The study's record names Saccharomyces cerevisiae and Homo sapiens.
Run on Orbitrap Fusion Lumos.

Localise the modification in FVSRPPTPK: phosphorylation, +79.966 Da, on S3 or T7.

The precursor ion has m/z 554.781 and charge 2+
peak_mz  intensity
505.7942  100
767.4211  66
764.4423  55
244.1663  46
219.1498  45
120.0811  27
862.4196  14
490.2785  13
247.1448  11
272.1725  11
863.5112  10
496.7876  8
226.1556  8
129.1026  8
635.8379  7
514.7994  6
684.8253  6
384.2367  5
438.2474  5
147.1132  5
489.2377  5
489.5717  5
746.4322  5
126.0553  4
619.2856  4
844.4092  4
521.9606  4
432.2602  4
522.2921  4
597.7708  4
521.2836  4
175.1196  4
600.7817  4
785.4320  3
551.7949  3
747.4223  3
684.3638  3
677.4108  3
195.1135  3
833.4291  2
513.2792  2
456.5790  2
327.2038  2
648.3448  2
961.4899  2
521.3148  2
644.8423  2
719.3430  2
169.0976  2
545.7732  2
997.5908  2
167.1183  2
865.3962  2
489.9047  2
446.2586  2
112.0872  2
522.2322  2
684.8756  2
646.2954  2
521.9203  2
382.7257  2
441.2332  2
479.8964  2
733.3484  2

The peptide is FVSRPPT[+79.9663]PK, with the modification on T7. The ion evidence from b4 at 490.2785, y4 at 522.2322 and y5 at 619.2856 matches a modified T7 and not a modification on S3.

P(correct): 99%
Peak labels: 147.1132 = y1 +K, 244.1663 = y2 +P, 522.2322 = y4 +PT[+79.9663], 619.2856 = y5 +P, 862.4196 = y7 +SR, 961.4899 = y8 +V, 247.1448 = b2 +FV, 490.2785 = b4 +SR, 865.3962 = b7 +PPT[+79.9663], 129.1026 = y1-18, 226.1556 = y2-18, 327.2038 = y3-98, 521.3148 = y5-98, 677.4108 = y6-98, 764.4423 = y7-98, 844.4092 = y7-18, 382.7257 = y7-98^2+, 863.5112 = y8-98, 432.2602 = y8-98^2+, 767.4211 = b7-98, 219.1498 = a2, 505.7942 = precursor-98^2+, 545.7732 = precursor-18^2+, 167.1183 = PP-28 internal, 195.1135 = PP internal, 438.2474 = SRPP internal, 112.0872 = immonium R-17, 120.0811 = immonium F